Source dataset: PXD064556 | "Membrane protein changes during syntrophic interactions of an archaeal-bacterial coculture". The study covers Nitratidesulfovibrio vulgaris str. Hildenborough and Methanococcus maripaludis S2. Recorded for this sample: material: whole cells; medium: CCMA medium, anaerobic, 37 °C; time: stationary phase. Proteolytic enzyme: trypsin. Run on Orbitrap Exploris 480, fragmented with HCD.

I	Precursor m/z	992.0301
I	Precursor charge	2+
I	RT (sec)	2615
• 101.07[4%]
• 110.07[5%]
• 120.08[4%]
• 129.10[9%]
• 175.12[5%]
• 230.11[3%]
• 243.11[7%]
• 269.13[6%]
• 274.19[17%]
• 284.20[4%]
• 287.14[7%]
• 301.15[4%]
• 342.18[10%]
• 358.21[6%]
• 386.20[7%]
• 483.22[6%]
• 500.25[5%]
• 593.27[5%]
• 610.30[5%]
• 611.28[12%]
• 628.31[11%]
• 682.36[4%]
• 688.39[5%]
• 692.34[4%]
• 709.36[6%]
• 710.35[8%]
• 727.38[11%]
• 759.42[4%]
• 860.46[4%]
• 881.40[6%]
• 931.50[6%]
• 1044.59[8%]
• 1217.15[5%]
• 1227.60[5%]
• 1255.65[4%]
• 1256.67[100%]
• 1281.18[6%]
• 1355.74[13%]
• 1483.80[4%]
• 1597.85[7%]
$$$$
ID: AGSAVNQVPDLATAWLDVR
Estimated probability: 99%
Lower-ranked matches: -
Theoretical neutral mass: 1982.0221 Da
Bond coverage: 12 of 18
Protein match: Peptidase, M20/M25/M40 family (DVU_2575, Q728M8)
Taxon: Nitratidesulfovibrio vulgaris
Measured neutral mass: 1982.046 Da
Order taken from the database: A1-A4, P9-D10, W15-D17
Labelled peaks: 101.07 a(2) | 175.12 y(1) | 243.11 internal NQ | 269.13 b(4)-H2O | 274.19 y(2) | 287.14 b(4) | 342.18 internal VNQ | 358.21 a(5) | 386.20 b(5) | 483.22 b(6)-NH3 | 500.25 b(6) | 610.30 b(7)-H2O | 611.28 b(7)-NH3 | 628.31 b(7) | 688.39 y(5) | 709.36 b(8)-H2O | 710.35 b(8)-NH3 | 727.38 b(8) | 759.42 y(6) | 860.46 y(7) | 931.50 y(8) | 1044.59 y(9) | 1256.67 y(11) | 1355.74 y(12) | 1483.80 y(13) | 1597.85 y(14)